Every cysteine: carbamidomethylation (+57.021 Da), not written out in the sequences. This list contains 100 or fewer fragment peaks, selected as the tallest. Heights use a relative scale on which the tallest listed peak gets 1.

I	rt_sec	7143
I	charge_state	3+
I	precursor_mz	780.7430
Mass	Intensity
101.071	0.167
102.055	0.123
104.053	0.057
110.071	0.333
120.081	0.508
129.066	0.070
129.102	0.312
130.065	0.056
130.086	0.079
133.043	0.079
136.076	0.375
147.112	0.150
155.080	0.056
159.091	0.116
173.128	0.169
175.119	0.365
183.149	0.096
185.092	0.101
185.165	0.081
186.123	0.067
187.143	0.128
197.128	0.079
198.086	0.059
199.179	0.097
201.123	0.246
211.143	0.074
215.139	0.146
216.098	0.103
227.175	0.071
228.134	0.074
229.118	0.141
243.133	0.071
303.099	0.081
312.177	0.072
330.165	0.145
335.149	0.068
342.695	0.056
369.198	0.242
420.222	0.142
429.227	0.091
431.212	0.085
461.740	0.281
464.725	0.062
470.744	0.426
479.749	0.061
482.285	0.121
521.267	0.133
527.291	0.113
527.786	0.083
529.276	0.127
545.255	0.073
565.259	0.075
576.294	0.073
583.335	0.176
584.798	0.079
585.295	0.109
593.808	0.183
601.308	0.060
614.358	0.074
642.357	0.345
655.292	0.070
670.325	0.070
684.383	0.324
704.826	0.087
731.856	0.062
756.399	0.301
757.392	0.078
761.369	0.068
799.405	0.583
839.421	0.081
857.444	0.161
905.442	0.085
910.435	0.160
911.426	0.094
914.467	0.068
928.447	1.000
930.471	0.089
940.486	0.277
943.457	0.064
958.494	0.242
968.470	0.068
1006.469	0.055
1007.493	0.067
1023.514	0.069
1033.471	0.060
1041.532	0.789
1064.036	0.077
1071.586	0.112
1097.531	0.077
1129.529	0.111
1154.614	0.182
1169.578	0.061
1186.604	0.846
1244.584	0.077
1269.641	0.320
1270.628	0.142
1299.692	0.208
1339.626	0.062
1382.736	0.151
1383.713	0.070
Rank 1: RSPTSINTTLDILEDTTLGHR - firm, 99%
Modified residues: none
Molecular formula: C98H166N30O36
Calculated monoisotopic mass: 2339.2081 Da
Error: -0.4 ppm
Share of listed intensity explained: 70%
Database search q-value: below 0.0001
From protein: Sodium channel protein type 7 subunit alpha (Scn7a, B1AYL1)
Protein positions: 442-462
Precursor neutral mass: 2339.207 Da
Residues whose order the peaks leave open: R1-S5
Identified fragments: Imm-E = 102.055, Imm-H = 110.071, internal-SI-28 = 173.128, y1 = 175.119, internal-SP = 185.092, internal-TL-28 = 187.143, internal-TL-18 = 197.128, internal-NT-18 = 198.086, internal-IL-28 = 199.179, internal-SI = 201.123, internal-TL = 215.139, internal-NT = 216.098, internal-IL = 227.175, internal-IN = 228.134, internal-LD = 229.118, internal-LE = 243.133, y2 = 312.177, internal-TLD = 330.165, y6^2 = 342.695, y3 = 369.198, b8-18^2 = 420.222, b8^2 = 429.227, internal-TTLD = 431.212, y8^2 = 464.725, b9-18^2 = 470.744, b9^2 = 479.749, y4 = 482.285, y9^2 = 521.267, b10-18^2 = 527.291, b10-17^2 = 527.786, b5 = 529.276, y5 = 583.335, b11-18^2 = 584.798, b11-17^2 = 585.295, b11^2 = 593.808, a6 = 614.358, b6 = 642.357, y6 = 684.383, b7 = 756.399, y7 = 799.405, b8 = 857.444, y8-18 = 910.435, y8-17 = 911.426, y8 = 928.447, b9-18 = 940.486, b9 = 958.494, y9-18 = 1023.514, y9 = 1041.532, b10 = 1071.586, y10 = 1154.614, b11-17 = 1169.578, b11 = 1186.604, y11 = 1269.641, b12 = 1299.692, y12 = 1382.736

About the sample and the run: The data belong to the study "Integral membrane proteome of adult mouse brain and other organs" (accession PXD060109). This sample is of Mus musculus origin. Conditions of this sample: genotype: wild type; material: lung; extract: integral membrane fraction (carbonate-extracted); time: adult. Digest: trypsin.